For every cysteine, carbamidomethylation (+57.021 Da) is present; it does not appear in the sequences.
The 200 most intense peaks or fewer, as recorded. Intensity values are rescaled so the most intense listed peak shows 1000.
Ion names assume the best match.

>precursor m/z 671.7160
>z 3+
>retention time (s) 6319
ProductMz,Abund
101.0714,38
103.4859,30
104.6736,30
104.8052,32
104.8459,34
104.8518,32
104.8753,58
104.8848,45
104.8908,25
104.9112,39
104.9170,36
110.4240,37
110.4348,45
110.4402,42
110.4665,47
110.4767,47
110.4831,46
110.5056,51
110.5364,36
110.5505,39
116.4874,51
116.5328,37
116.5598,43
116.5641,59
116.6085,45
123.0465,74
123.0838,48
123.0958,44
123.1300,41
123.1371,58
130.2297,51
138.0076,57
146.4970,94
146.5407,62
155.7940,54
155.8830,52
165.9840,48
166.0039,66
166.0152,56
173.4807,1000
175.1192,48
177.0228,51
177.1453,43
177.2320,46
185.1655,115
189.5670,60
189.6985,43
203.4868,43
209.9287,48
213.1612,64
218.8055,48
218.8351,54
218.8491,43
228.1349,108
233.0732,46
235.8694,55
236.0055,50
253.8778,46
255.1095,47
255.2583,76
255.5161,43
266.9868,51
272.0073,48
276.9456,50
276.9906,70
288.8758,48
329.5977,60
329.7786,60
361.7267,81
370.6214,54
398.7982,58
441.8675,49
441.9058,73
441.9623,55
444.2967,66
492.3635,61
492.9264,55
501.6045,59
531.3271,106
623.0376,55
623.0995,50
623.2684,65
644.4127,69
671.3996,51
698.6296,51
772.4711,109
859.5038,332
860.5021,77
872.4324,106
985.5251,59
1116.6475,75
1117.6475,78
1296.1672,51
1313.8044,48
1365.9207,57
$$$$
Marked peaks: 175.1192 y1 | 444.2967 y4 | 531.3271 y5 | 644.4127 y6 | 772.4711 y7 | 859.5038 y8 | 1116.6475 y11 | 213.1612 b2 | 185.1655 a2 | 101.0714 Q immonium | 860.5021 y8+i | 1117.6475 y11+i
Match: IVSDAVQAIGTVSQLSGVLR
Match probability: 90%
Mods: none
Precursor error: -0.2 ppm
Intensity explained: 18%
Backbone bonds with an ion: 8 of 19
Source protein: Methyl-accepting chemotaxis protein (DVU_0935, Q72DJ4)
Residues: 635-654
Organism: Nitratidesulfovibrio vulgaris
Neutral mass: 2012.126 Da
Order taken from the database: I1-V2, S3-I9, G10-V12, G17-L19

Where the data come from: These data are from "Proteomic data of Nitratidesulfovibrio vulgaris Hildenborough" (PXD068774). Derived from Nitratidesulfovibrio vulgaris str. Hildenborough. Conditions of this sample: strain: Hildenborough DSM 644; material: whole cell pellet; treatment: no sulfamethoxazole; dose: 0 µM; medium: hydrogen, acetate, sulfate; time: day 31, late stationary phase; extract: tryptic digest of crude extract. The digest was prepared with trypsin. Fragmentation: HCD; instrument: Orbitrap Fusion.